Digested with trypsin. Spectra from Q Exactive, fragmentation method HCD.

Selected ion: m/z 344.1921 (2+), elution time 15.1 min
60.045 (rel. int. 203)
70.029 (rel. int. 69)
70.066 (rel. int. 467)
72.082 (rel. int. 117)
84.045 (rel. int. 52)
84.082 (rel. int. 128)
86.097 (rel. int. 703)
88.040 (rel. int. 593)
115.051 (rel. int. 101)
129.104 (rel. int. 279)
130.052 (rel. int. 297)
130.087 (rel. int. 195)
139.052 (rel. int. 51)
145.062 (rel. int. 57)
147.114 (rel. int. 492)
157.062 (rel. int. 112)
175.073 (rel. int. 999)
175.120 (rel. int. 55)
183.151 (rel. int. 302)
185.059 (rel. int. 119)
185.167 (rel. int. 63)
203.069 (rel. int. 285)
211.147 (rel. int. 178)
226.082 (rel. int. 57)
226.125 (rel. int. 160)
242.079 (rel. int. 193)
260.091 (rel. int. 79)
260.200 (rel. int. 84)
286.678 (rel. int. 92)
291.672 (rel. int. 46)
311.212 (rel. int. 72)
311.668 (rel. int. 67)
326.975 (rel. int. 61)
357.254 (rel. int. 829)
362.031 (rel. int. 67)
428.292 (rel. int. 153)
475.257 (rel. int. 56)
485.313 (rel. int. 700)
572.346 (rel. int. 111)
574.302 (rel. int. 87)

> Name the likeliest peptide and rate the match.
{"DSGAPIK": "99%"}

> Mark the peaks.
y1 (147.114) | y2 (260.200) | y3 (357.254) | y4 (428.292) | y5 (485.313) | y6 (572.346) | y6^2 (286.678) | b2 (203.069) | b3 (260.091) | y1-H2O (129.104) | y1-NH3 (130.087) | b2-H2O (185.059) | b3-H2O (242.079) | a1 (88.040) | a2 (175.073) | int SG (145.062) | int PI-CO (183.151) | int PI (211.147) | Imm-S (60.045) | Imm-P (70.066) | Imm-K-NH3 (84.082) | Imm-L/I (86.097)

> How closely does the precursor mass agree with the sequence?
Taking 344.1872 as the calculated m/z, the error equals +14.2 ppm.

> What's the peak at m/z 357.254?
The peak at m/z 357.254 comes from y3, that is, the last 3 residues (PIK), charge 1+.